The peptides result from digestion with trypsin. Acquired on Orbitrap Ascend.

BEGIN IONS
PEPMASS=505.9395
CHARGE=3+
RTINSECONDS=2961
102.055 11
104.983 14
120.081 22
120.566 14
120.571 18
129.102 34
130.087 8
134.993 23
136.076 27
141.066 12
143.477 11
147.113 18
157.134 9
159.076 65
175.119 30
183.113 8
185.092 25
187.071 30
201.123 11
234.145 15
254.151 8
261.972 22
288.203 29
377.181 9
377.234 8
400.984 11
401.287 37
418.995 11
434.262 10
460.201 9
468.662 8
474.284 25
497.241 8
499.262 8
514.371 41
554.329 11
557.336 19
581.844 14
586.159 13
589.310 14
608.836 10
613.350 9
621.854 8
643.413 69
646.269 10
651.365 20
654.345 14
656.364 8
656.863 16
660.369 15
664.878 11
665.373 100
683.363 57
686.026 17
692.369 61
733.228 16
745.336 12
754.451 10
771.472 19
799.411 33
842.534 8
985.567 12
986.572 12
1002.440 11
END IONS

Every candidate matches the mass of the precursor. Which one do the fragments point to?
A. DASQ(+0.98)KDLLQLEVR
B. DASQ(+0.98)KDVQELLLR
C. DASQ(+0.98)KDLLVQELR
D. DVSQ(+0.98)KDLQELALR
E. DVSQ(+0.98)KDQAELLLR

Choose B, DASQ(+0.98)KDVQELLLR.

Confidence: 99%
Labelled peaks:
ion	m/z
immonium E	102.055
a2	159.076
y1	175.119
b2	187.071
y2	288.203
y6-H2O(2+)	377.234
y3	401.287
internal SQ(+0.98)KD	460.201
y4	514.371
y9(2+)	557.336
y10(2+)	621.854
y5	643.413
b6	646.269
y11-H2O(2+)	656.364
y11-NH3(2+)	656.863
y11(2+)	665.373
b7	745.336
y6-NH3	754.451
y6	771.472
y8	985.567
y8+i	986.572
b9	1002.440